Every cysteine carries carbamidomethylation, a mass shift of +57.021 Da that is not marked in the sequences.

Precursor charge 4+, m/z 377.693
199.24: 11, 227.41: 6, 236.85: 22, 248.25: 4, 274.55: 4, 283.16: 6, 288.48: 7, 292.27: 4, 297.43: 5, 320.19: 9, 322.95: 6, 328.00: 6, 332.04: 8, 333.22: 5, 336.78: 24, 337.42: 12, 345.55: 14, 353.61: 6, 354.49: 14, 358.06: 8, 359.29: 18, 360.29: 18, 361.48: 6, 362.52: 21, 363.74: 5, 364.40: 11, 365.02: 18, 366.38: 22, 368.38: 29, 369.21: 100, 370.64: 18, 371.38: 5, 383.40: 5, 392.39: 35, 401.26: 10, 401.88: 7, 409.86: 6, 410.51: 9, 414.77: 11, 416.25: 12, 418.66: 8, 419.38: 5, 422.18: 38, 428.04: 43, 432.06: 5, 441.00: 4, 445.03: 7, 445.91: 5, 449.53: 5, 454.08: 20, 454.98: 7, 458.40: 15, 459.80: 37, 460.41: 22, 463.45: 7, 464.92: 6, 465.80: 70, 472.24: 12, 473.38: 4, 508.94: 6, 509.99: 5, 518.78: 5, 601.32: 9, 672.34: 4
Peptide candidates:
  LIHQTNEAESHTK (0.99)
PTMs: none; Chemical formula: C63H102N20O23; Intensity explained: 28%; Bonds covered: 9 of 12; Neutral mass: 1506.743 Da
Annotation:
ion	m/z
y_2 +TK	248.25
y_4 +SH	472.24
y_4^2+	236.85
y_5 +E	601.32
y_6^2+ +A	336.78
y_7^2+ +E	401.26
y_8^2+ +N	458.40
y_11^3+ +HQT	428.04
y_12^3+ +I	465.80
b_3 +LIH	364.40
b_6^2+ +QTN	354.49
a_2	199.24
y_4 isotope	473.38

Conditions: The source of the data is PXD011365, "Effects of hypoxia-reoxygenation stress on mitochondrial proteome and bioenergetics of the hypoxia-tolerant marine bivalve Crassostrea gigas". Species sampled: Magallana gigas. Conditions of this sample: material: gill mitochondria; extract: phosphoprotein-enriched mitochondrial proteins. The proteins were cleaved with trypsin. Expect fragment mass errors of up to 0.5 m/z.